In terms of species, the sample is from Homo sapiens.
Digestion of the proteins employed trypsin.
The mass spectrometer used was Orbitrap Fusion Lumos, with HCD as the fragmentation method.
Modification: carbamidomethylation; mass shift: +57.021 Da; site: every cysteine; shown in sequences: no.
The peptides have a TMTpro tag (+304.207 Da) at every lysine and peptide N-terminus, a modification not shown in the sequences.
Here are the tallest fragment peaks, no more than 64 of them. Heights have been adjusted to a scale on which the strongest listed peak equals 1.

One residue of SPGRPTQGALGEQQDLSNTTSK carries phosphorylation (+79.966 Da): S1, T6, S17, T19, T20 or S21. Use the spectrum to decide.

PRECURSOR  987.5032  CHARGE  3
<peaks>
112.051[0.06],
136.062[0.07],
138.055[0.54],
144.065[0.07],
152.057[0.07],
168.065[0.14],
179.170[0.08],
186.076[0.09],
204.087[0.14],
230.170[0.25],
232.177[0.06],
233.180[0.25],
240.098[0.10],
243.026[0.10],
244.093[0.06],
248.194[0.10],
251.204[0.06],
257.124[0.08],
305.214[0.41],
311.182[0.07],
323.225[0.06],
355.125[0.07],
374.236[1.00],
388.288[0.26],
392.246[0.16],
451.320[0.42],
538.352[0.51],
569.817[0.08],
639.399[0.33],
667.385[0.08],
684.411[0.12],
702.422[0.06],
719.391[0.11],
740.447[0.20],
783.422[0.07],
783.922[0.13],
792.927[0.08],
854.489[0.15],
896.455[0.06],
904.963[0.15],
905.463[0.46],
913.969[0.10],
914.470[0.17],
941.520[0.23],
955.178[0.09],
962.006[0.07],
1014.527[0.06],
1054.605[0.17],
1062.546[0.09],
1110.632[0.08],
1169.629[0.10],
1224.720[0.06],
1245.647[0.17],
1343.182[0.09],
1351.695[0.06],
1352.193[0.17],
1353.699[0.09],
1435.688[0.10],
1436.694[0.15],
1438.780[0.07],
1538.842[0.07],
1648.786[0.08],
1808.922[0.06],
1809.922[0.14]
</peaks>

With the modification on T6 there is a fit to b1 at 392.246 and b4 at 702.422; with it on S1 there is not. y6 at 941.520, y7 at 1054.605 and y8 at 1169.629 can be matched with the modification on T6, but not with it on S17. Localization to T6 is in line with y4 at 740.447, y6 at 941.520 and y7 at 1054.605; localization to T19 is not. Modified at T6: SPGRPT(ph)QGALGEQQDLSNTTSK.

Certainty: highly likely
Other candidates: S(ph)PGRPTQGALGEQQDLSNTTSK (less likely)
Marked peaks, taking the likeliest candidate: 451.320 -> y1 +K, 538.352 -> y2 +S, 639.399 -> y3 +T, 740.447 -> y4 +T, 854.489 -> y5 +N, 941.520 -> y6 +S, 1054.605 -> y7 +L, 1169.629 -> y8 +D, 392.246 -> b1 +S, 702.422 -> b4 +PGR, 684.411 -> b4-18, 569.817 -> b9-98^2+, 719.391 -> b12-98^2+, 783.422 -> b13-98^2+, 1808.922 -> b15-98, 904.963 -> b15-98^2+, 257.124 -> int. QGA, 311.182 -> int. PGR, 305.214 -> tag ion, 783.922 -> b13-98^2+ iso1